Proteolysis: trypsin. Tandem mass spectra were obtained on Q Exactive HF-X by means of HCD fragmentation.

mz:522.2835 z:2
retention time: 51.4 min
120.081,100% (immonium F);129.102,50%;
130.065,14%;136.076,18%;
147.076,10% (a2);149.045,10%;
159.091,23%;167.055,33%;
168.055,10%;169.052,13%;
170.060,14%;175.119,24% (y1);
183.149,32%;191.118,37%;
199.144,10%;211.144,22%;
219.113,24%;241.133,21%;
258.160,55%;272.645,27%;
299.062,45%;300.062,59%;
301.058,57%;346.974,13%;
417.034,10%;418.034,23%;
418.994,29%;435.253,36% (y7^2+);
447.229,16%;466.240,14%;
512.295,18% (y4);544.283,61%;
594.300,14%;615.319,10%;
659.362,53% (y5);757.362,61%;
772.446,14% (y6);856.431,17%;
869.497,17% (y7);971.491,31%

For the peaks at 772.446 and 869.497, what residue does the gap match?
The residue mass of proline (P) is 97.053, which matches the gap of 97.051.

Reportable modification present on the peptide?
No modifications to list.

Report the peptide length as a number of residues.
Residues: 9.

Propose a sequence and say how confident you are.
SSPLFSHLR (prob. 99%)

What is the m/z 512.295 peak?
The signal at m/z 512.295 is annotated y4: the last 4 residues (SHLR), charge 1+.